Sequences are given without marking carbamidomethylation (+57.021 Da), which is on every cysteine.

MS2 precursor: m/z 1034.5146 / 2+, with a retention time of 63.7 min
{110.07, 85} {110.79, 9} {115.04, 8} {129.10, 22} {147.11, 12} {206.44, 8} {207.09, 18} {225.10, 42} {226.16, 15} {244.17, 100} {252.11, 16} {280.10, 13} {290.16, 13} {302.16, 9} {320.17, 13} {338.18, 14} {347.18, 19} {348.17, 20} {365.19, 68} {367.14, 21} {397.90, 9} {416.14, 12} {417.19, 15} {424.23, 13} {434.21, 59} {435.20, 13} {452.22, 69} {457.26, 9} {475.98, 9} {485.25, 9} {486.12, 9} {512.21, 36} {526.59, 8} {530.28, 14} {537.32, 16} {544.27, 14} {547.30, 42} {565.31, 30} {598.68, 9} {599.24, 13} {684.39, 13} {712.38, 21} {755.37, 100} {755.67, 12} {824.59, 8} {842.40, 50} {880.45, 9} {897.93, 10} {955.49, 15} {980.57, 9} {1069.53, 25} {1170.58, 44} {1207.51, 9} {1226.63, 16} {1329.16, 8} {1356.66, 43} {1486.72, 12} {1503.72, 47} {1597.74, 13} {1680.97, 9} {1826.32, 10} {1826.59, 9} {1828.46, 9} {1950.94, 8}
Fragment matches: 147.11: y1 +K | 244.17: y2 +P | 544.27: y6 | 755.37: y8 +PN | 842.40: y9 +S | 955.49: y10 +L | 1069.53: y11 +N | 1170.58: y12 +T | 1356.66: y13 +W | 1503.72: y14 +F | 365.19: b3 +INH | 452.22: b4 +S | 565.31: b5 +I | 712.38: b6 +F | 1226.63: b10 | 129.10: y1-H2O | 226.16: y2-H2O | 347.18: b3-H2O | 348.17: b3-NH3 | 434.21: b4-H2O | 435.20: b4-NH3 | 547.30: b5-H2O | 880.45: b7-H2O | 424.23: a4 | 537.32: a5 | 684.39: a6 | 207.09: HS-H2O internal | 225.10: HS internal | 252.11: NH internal | 320.17: HSI-H2O internal | 338.18: HSI internal | 485.25: HSIF internal | 512.21: PNGGGE internal | 110.07: Imm-H
Peptide matches:
- INHSIFWTNLSPNGGGEPK (0.99)
Elemental formula: C93H138N26O28 | Calculated monoisotopic mass: 2067.0174 Da | Error: -1.3 ppm | Backbone bonds with an ion: 12 of 18 | Taxon: Homo sapiens | Neutral mass: 2067.015 Da | Order not shown by the fragments: I1-H3, P12-N13, G14-E17

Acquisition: Species sampled: Homo sapiens. Recorded for this sample: clinical group: histologically normal; time: adult; material: liver; extract: basic reversed-phase peptide fractionation; method: basic reversed-phase fractionation, LTQ Orbitrap Elite; fraction: 13. Fragmentation | HCD.